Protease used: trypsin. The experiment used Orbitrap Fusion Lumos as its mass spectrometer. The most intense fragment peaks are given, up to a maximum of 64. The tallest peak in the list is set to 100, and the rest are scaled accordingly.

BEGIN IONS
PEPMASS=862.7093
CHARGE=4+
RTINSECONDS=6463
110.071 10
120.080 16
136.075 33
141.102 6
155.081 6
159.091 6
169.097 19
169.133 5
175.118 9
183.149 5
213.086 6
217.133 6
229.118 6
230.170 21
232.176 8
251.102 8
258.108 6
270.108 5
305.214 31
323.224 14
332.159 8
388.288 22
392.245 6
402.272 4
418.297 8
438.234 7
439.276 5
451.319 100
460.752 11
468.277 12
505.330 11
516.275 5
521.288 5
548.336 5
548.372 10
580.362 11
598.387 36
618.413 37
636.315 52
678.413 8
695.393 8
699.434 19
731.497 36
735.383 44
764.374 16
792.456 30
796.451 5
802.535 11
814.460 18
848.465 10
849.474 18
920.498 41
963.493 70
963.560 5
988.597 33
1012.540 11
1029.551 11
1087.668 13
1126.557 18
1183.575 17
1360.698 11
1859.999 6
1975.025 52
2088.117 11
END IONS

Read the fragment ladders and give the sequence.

The neutral mass calculated from the precursor m/z 862.7093 and charge 4+ is 3446.808 Da.

Here is the y series, read from the C-terminus and starting from water plus a proton (19.018):
y1 451.319: +432.301 = K(+304.21)
y2 598.387: +147.068 = F
y3 699.434: +101.047 = T
y4 814.460: +115.026 = D
y6 1029.551: +215.091 = a mass that would fit N + T, or Q + S
y? 1360.698: +331.147 = an unresolved gap
Difference between MH+ and the last y ion: 2087.12 = an unresolved gap

b-ion ladder, read starting at the N-terminus, from a single proton (1.007):
b1 392.245: +391.238 = S with the terminal +304.21
b2 521.288: +129.043 = E
b3 636.315: +115.027 = D
b4 735.383: +99.068 = V
b5 848.465: +113.082 = L/I
b6 963.493: +115.028 = D
b7 1126.557: +163.064 = Y
b8 1183.575: +57.018 = G
b? 1859.999: +676.424 = an unresolved gap
b? 1975.025: +115.026 = D
b? 2088.117: +113.092 = L/I

Result: [+304.2071]-SEDVLDYG{676.424}DL{331.147}{215.091}DTFK[+304.2071], incomplete where a mass is shown. L = Leu or Ile.

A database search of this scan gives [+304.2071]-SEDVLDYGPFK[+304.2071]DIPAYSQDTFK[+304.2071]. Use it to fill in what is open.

The gap of 676.424 is PFK[+304.2071], calculated 676.423.
The gap of 331.147 is PAY, calculated 331.153.
The gap of 215.091 is SQ, calculated 215.091.
Total: 3446.807 Da calculated, 3446.808 Da from the precursor.

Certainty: near certain
Fragment assignments: 120.080 -> imm. F, 136.075 -> imm. Y, 141.102 -> int(PA-CO), 155.081 -> int(GP), 169.097 -> int(PA), 229.118 -> int(LD), 251.102 -> int(YS), 305.214 -> cleaved tag, 332.159 -> int(PAY), 392.245 -> b1, 451.319 -> y1, 521.288 -> b2, 548.336 -> int(K[+304.2071]D), 598.387 -> y2, 636.315 -> b3, 699.434 -> y3, 735.383 -> b4, 792.456 -> int(PFK[+304.2071]D), 796.451 -> y4-H2O, 814.460 -> y4, 848.465 -> b5, 963.493 -> b6, 1029.551 -> y6, 1126.557 -> b7, 1183.575 -> b8, 1360.698 -> y9, 1859.999 -> b11, 1975.025 -> b12, 2088.117 -> b13
Likely interfering peptide: [+304.2071]-TVLIAADVLPDGPVPQDEK[+304.2071]/3 at m/z 862.49, with 505.330 -> b2, 580.362 -> y2, 618.413 -> b3, 695.393 -> y3, 731.497 -> b4, 802.535 -> b5, 920.498 -> y5, 988.597 -> b7, 1087.668 -> b8